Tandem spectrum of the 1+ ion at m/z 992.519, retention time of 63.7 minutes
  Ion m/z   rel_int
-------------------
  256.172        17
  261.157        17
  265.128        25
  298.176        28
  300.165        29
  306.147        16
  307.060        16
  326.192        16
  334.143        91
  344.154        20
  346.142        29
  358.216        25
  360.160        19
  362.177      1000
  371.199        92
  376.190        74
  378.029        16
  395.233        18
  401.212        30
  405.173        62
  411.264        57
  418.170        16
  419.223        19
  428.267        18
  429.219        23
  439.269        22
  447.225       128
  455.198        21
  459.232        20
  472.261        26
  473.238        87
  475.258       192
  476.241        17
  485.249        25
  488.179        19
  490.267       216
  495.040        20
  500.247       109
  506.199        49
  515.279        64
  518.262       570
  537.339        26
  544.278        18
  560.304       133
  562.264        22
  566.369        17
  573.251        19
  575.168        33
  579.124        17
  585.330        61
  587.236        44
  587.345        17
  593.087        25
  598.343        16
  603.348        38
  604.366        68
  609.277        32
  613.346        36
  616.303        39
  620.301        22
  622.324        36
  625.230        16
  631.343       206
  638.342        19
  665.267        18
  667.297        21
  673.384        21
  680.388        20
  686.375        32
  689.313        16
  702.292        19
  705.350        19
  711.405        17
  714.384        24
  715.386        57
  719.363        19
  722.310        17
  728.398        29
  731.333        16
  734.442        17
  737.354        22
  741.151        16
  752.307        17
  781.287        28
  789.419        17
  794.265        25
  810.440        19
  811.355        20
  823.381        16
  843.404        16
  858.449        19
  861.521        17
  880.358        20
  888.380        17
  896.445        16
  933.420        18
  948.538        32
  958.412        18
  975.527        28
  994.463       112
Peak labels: 265.128 -> y(2), 362.177 -> y(3), 475.258 -> y(4), 622.324 -> y(5), 737.354 -> y(6), 256.172 -> b(3), 371.199 -> b(4), 518.262 -> b(5), 631.343 -> b(6), 728.398 -> b(7), 298.176 -> y(3)-64, 411.264 -> y(4)-64, 719.363 -> y(6)-18, 500.247 -> b(5)-18, 613.346 -> b(6)-18, 490.267 -> a(5), 603.348 -> a(6), 261.157 -> int FL, 334.143 -> int ADF, 358.216 -> int FLP, 376.190 -> int DFL, 447.225 -> int LADF, 473.238 -> int DFLP
Candidate: ALADFLPVM[+15.9949]
Conf.: 99%
Close rivals: none
Modified residues: oxidation on M9
Molecular formula: C46H73N9O13S
Monoisotopic mass: 991.5049 Da
Protein match: Mediator of RNA polymerase II transcription subunit 23 (MED23, Q9ULK4)
Residues: 388-396
Measured neutral mass: 991.512 Da
Residues whose order the peaks leave open: A1-A3, V8-M9

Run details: In terms of species, the sample is from Homo sapiens. Prep note: protease digestion skipped. Spectrometer: timsTOF SCP.